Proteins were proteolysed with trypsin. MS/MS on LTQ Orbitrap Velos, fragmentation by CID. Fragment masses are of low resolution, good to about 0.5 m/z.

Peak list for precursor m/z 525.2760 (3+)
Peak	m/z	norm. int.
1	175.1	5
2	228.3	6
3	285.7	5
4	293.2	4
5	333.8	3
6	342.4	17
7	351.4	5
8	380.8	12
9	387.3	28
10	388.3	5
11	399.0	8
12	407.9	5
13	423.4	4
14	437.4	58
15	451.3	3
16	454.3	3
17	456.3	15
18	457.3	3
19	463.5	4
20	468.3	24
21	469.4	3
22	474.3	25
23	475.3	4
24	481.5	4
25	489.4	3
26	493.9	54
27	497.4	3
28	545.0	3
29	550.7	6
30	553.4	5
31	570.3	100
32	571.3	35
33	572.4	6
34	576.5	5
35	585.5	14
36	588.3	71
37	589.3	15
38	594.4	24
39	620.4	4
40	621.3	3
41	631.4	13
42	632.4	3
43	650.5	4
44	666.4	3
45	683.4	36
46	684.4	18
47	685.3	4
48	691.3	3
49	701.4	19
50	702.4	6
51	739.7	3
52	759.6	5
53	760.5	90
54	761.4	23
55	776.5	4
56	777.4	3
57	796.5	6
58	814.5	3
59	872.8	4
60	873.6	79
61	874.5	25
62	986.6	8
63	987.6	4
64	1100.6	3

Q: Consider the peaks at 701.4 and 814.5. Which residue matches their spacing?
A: A difference of 113.1 is observed; it matches leucine or isoleucine (L/I), residue mass 113.1.

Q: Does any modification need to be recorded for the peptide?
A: Yes, modified as follows: an iTRAQ 8-plex tag on the N-terminus.

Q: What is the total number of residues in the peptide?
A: Its length is 10 residues.

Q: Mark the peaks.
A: 175.1 (y1 +R) | 387.3 (y3 +PD) | 474.3 (y4 +S) | 588.3 (y5 +N) | 701.4 (y6 +L) | 351.4 (y6^2) | 814.5 (y7 +I) | 407.9 (y7^2) | 468.3 (b1 +(itraq8)-Y) | 631.4 (b2 +Y) | 760.5 (b3 +E) | 380.8 (b3^2) | 873.6 (b4 +I) | 437.4 (b4^2) | 986.6 (b5 +L) | 493.9 (b5^2) | 1100.6 (b6 +N) | 594.4 (b7^2 +S) | 456.3 (y4-18) | 342.4 (y6-18^2) | 399.0 (y7-18^2) | 585.5 (b7-18^2) | 388.3 (y3 13C) | 469.4 (b1 13C) | 475.3 (y4 13C) | 589.3 (y5 13C) | 632.4 (b2 13C) | 702.4 (y6 13C) | 761.4 (b3 13C) | 874.5 (b4 13C) | 987.6 (b5 13C)

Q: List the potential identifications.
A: (itraq8)-YYEILNSPDR
Confidence in the match: 99%